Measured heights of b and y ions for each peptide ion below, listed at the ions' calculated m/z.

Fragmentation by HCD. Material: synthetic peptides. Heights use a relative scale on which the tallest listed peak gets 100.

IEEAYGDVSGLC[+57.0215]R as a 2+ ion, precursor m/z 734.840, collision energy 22
175.119   6 y1 / 243.134   54 b2 /
335.150   9 y2 / 372.177   30 b3 /
443.214   36 b4 / 448.234   2 y3 /
505.255   17 y4 / 513.737   5 y9^2+ /
592.287   36 y5 / 606.277   25 b5 /
613.777   19 y11^2+ / 663.298   5 b6 /
678.298   8 y12^2+ / 691.356   20 y6 /
778.325   5 b7 / 806.383   18 y7 /
863.404   100 y8 / 877.394   8 b8 /
964.426   5 b9 / 1026.467   67 y9 /
1097.504   29 y10 / 1134.531   3 b11 /
1226.547   36 y11 / 1294.562   2 b12 /
1355.590   5 y12

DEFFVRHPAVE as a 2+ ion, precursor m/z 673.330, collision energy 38
148.060   22 y1 / 245.077   100 b2 /
247.129   31 y2 / 318.166   3 y3 /
392.145   36 b3 / 397.695   2 b6^2+ /
415.219   20 y4 / 466.225   23 b7^2+ /
477.761   1 y8^2+ / 514.751   10 b8^2+ /
539.214   11 b4 / 552.278   5 y5 /
638.282   3 b5 / 708.379   24 y6 /
794.383   63 b6 / 807.447   21 y7 /
931.442   63 b7 / 954.516   24 y8 /
1028.495   1 b8 / 1099.532   2 b9 /
1101.584   11 y9

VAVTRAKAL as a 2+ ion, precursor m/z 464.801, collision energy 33
132.102   13 y1 / 171.113   48 b2 /
203.139   17 y2 / 270.181   3 b3 /
330.214   1 y6^2+ / 331.234   2 y3 /
363.735   3 b7^2+ / 371.229   2 b4 /
379.748   17 y7^2+ / 399.253   25 b8^2+ /
402.271   1 y4 / 415.266   29 y8^2+ /
527.330   5 b5 / 558.372   7 y5 /
598.367   4 b6 / 659.420   50 y6 /
726.462   29 b7 / 758.488   100 y7 /
797.499   7 b8 / 829.525   83 y8

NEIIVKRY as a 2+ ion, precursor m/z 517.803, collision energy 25
182.081   1 y1 / 244.093   100 b2 /
283.176   1 y4^2+ / 338.182   11 y2 /
339.719   4 y5^2+ / 357.177   66 b3 /
396.261   70 y6^2+ / 427.266   17 b7^2+ /
460.782   23 y7^2+ / 466.277   27 y3 /
470.261   16 b4 / 565.346   52 y4 /
569.329   3 b5 / 678.430   94 y5 /
791.514   50 y6 / 920.556   2 y7

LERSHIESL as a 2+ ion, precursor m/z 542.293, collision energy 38
110.071   2 imm. H / 132.102   12 y1 /
219.134   14 y2 / 243.134   5 b2 /
312.167   25 b5^2+ / 348.177   1 y3 /
368.709   10 b6^2+ / 399.235   5 b3 /
433.230   10 b7^2+ / 476.746   3 b8^2+ /
485.751   1 y8^2+ / 486.267   5 b4 /
623.326   100 b5 / 736.410   10 b6 /
841.453   2 y7 / 865.453   6 b7 /
952.485   1 b8 / 970.495   3 y8

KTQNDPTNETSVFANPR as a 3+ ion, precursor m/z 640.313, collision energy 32
175.119   4 y1 / 230.150   2 b2 /
272.172   15 y2 / 294.143   2 b5^2+ /
302.664   5 y5^2+ / 342.669   2 b6^2+ /
352.198   1 y6^2+ / 358.208   3 b3 /
386.215   14 y3 / 393.193   2 b7^2+ /
446.238   1 y8^2+ / 450.215   1 b8^2+ /
457.252   38 y4 / 472.251   2 b4 /
514.736   14 b9^2+ / 565.260   3 b10^2+ /
587.278   29 b5 / 604.320   100 y5 /
608.776   1 b11^2+ / 618.304   1 y11^2+ /
684.331   2 b6 / 703.389   33 y6 /
724.344   1 y13^2+ / 767.363   7 b14^2+ /
785.379   13 b7 / 790.421   49 y7 /
891.468   24 y8 / 899.422   10 b8 /
1020.511   5 y9 / 1028.464   8 b9 /
1129.512   2 b10 / 1134.554   2 y10 /
1216.544   3 b11 / 1315.612   2 b12

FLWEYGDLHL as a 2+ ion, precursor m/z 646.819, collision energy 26
132.102   2 y1 / 261.160   30 b2 /
269.161   11 y2 / 382.245   10 y3 /
447.239   9 b3 / 516.743   25 y8^2+ /
554.293   20 y5 / 573.285   4 y9^2+ /
576.282   7 b4 / 717.357   50 y6 /
846.399   45 y7 / 1032.479   100 y8 /
1145.563   5 y9

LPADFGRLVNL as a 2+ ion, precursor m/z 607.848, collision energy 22
132.102   1 y1 / 211.144   11 b2 /
246.145   18 y2 / 282.181   4 b3 /
345.213   2 y3 / 397.208   8 b4 /
458.297   1 y4 / 485.279   9 b9^2+ /
502.780   2 y9^2+ / 542.301   31 b10^2+ /
544.277   5 b5 / 551.306   100 y10^2+ /
614.398   1 y5 / 671.420   9 y6 /
757.399   2 b7 / 818.488   13 y7 /
870.483   4 b8 / 933.515   11 y8 /
969.552   23 b9 / 1004.552   24 y9 /
1083.595   1 b10 / 1101.605   7 y10